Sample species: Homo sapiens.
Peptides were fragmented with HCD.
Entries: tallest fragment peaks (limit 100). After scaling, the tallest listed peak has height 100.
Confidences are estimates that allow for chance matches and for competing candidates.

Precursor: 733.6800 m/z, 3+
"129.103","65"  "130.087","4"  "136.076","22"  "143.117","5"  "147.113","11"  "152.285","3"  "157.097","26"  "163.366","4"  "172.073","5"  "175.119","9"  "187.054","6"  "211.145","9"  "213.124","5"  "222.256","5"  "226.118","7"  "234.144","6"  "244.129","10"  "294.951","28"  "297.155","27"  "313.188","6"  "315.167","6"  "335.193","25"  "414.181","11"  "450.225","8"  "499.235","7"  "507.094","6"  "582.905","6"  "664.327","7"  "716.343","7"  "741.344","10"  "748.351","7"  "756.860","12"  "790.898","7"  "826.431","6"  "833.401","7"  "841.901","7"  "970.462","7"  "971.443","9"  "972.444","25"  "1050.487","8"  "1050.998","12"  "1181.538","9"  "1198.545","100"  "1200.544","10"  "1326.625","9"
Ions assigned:
147.11: y1 +K
234.14: y2 +S
335.19: y3 +T
450.23: y4 +D
741.34: y6 +YQ
970.46: y8 +TQ
1198.55: y10 +PM
1326.63: y11 +K
756.86: y13++ +AD
841.90: y15++ +GI
972.44: y17++ +TC[Carbamidomethyl]
1050.49: y19++ +VG
129.10: y1-H2O
130.09: y1-NH3
748.35: y13-NH3++
833.40: y15-NH3++
157.10: int. VG
244.13: int. DK
315.17: int. ADK
136.08: immonium Y
1051.00: y19++ isotope
Peptide call: [Acetyl]-GVGTC[Carbamidomethyl]GIADKPMTQYQDTSK (very likely)
Modified residues: acetylation on the N-terminus and carbamidomethylation on C5; Elemental formula: C91H147N25O34S2; Calculated mass: 2197.9984 Da; Bond coverage: 12 of 19; Precursor neutral mass: 2198.018 Da